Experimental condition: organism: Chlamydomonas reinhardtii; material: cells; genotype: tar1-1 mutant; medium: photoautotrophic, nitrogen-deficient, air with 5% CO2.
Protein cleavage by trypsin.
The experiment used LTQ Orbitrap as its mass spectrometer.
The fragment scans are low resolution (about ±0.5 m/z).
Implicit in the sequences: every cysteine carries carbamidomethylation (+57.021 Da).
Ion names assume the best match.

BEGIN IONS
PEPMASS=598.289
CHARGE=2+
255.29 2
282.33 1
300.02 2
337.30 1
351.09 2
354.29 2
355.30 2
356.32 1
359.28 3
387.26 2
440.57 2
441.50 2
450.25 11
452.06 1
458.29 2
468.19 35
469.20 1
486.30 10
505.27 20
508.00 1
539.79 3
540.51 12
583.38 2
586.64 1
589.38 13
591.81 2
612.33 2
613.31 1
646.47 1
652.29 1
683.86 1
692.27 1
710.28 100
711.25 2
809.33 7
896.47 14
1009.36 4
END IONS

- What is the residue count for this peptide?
  The peptide has 10 residues.

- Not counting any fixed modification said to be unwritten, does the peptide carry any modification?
  Yes. Mods: phosphorylation on T9.

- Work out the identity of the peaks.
  y5 = 710.28 | y7 +DA = 896.47 | y9^2+ +LA = 540.51 | b5 = 486.30 | y5-98 = 612.33 | b5-18 = 468.19 | a4 = 387.26 | precursor-18^2+ = 589.38 | y5 isotope = 711.25

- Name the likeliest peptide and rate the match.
  DLADALQLT[Phospho]R
Chance of being right: 0.98

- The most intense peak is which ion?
  The peak at m/z 710.28 is assigned to y5, which represents the last 5 residues (LQLTR), charge 1+.

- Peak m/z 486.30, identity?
  The m/z 486.30 peak is b5, meaning the first 5 residues (DLADA), charge 1+.

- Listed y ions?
  y5, y7 and y9.